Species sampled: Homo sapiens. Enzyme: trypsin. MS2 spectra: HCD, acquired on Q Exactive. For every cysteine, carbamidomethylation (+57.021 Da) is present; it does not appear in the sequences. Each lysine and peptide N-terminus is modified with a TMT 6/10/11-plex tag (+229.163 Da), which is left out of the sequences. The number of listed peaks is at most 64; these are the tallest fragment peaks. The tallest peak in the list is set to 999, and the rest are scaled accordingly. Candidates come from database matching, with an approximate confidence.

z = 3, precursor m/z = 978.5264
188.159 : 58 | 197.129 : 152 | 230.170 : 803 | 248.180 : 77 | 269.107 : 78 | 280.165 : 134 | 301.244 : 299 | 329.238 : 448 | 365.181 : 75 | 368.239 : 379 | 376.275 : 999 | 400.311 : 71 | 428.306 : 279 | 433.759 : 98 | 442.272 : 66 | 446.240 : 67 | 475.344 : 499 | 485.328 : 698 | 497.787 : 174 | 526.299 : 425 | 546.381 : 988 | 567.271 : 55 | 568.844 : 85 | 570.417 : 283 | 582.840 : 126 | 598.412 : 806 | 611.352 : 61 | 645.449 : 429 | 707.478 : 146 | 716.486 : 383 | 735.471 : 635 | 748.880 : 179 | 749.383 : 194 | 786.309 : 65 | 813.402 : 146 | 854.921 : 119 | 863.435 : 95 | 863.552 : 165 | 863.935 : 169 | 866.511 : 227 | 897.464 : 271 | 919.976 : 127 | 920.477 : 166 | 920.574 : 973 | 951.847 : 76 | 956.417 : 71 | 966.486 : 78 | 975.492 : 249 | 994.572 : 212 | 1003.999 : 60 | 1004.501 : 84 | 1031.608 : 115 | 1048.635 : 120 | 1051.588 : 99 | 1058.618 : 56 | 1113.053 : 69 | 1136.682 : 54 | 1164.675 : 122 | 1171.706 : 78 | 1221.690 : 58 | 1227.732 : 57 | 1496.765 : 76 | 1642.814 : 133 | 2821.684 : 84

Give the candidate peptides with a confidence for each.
{"VVGIHMQGLGCDEM(ox)LQGFAVAVK": 0.90}

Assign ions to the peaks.
- intact tag, 230.170
- int HM, 269.107
- a1, 301.244
- b1, 329.238
- b5(2+), 368.239
- y1, 376.275
- a2, 400.311
- b2, 428.306
- b6(2+), 433.759
- int LQGF, 446.240
- y2, 475.344
- b3, 485.328
- b7(2+), 497.787
- b8(2+), 526.299
- y3, 546.381
- a4, 570.417
- b9(2+), 582.840
- b4, 598.412
- b10(2+), 611.352
- y4, 645.449
- a5, 707.478
- y5, 716.486
- b5, 735.471
- b12(2+), 748.880
- b12(2+) isotope, 749.383
- b13(2+), 813.402
- y6, 863.552
- b6, 866.511
- y7, 920.574
- b7, 994.572
- y8-17, 1031.608
- y8, 1048.635
- b8, 1051.588
- a9, 1136.682
- b9, 1164.675
- b10, 1221.690
- b12, 1496.765